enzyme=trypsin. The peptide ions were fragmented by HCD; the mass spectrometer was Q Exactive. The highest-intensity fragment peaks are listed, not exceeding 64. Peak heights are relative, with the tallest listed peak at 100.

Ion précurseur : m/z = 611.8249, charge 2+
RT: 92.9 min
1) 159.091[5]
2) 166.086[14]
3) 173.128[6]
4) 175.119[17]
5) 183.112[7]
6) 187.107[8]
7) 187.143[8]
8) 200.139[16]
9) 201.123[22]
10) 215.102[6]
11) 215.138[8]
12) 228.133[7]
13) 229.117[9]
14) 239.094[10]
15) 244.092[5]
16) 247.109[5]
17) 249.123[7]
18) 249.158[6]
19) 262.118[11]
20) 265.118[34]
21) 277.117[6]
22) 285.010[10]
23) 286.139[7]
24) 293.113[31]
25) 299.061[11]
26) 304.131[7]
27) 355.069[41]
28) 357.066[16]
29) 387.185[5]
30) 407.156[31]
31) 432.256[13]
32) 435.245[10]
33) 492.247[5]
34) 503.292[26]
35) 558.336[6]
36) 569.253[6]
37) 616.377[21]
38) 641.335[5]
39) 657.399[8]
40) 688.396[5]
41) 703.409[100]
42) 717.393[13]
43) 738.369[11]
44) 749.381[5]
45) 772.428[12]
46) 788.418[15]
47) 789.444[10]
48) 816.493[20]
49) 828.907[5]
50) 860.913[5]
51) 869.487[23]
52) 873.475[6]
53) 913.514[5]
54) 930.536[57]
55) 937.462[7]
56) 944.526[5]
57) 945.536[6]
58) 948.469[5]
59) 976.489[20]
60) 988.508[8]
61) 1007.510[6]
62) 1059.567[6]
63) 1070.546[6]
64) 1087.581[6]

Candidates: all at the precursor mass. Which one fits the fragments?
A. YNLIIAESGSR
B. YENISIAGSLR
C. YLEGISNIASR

B, peptide YENISIAGSLR. Matched b and y fragment ions: 4 for A, 9 for B and 2 for C.

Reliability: high
Marked peaks: IS-CO internal at 173.128; y1 at 175.119; IS-H2O internal at 183.112; NI-CO internal at 200.139; IS internal at 201.123; NI internal at 228.133; EN internal at 244.092; a2 at 265.118; b2 at 293.113; b3 at 407.156; y4 at 432.256; y5 at 503.292; y6 at 616.377; y7 at 703.409; y8 at 816.493; y9-NH3 at 913.514; y9 at 930.536